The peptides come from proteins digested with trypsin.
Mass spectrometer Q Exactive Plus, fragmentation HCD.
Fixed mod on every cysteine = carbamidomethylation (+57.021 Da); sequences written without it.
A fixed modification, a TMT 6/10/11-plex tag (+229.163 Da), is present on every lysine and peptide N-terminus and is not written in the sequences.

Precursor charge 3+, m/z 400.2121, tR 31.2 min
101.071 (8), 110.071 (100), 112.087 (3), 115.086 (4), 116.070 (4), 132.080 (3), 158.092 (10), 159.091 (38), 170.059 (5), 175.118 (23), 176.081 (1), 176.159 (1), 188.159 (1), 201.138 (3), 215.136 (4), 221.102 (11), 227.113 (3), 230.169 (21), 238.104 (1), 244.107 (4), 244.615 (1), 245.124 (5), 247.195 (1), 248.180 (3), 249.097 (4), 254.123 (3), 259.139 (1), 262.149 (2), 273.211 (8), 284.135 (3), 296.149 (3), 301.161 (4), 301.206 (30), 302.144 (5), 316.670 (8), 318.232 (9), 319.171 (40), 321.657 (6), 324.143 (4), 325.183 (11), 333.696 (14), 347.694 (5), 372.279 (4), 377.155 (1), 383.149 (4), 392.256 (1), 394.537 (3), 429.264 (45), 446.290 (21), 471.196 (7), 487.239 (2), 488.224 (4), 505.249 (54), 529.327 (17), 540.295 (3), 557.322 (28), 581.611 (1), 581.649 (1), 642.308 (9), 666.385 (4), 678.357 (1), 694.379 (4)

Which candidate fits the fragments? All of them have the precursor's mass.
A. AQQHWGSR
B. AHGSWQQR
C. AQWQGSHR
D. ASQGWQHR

A: AQQHWGSR. b and y ions with a match: 11 for A, 2 for B, 3 for C and 2 for D.

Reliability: confident
Peak annotations: 175.118 y1+; 262.149 y2+; 319.171 y3+; 505.249 y4+; 642.308 y5+; 321.657 y5++; 301.206 b1+; 429.264 b2+; 557.322 b3+; 694.379 b4+; 347.694 b4++; 158.092 y1-NH3+; 245.124 y2-NH3+; 301.161 y3-H2O+; 302.144 y3-NH3+; 487.239 y4-H2O+; 488.224 y4-NH3+; 244.615 y4-NH3++; 540.295 b3-NH3+; 273.211 a1+; 529.327 a3+; 666.385 a4+; 394.537 p-NH3+++; 244.107 internal-WG; 296.149 internal-HW-CO; 324.143 internal-HW; 101.071 Q immonium; 110.071 H immonium; 112.087 R-NH3 immonium; 159.091 W immonium; 230.169 whole tag